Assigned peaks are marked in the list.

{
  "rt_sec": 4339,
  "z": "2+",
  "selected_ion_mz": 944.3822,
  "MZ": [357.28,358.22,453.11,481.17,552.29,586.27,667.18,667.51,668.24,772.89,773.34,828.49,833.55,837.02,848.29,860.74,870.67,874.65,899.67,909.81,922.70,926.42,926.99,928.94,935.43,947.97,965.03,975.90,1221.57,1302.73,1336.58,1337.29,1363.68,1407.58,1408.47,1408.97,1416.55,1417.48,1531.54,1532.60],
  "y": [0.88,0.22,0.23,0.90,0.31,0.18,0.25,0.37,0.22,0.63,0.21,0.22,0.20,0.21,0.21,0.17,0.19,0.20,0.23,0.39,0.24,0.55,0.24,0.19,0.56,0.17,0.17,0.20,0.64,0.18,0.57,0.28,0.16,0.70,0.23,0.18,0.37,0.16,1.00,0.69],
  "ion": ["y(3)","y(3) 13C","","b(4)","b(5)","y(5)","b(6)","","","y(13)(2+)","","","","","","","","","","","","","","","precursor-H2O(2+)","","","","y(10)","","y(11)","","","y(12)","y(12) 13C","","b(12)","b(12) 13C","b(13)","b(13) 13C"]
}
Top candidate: C(+39.99)TVHADC(+57.02)DSC(+57.02)INDPLK
Reliability: 40%
Alternatives: anything else, probability 60%

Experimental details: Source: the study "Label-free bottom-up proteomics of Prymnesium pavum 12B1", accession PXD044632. Origin (species): Prymnesium parvum. Recorded for this sample: strain: 12B1; material: lyophilized cell pellet; extract: tryptic peptides (urea/SDS lysate). Peptides were generated by digestion with trypsin. The measurements used Orbitrap Fusion as the mass spectrometer and CID for fragmentation. Fragment tolerance: 0.5 m/z.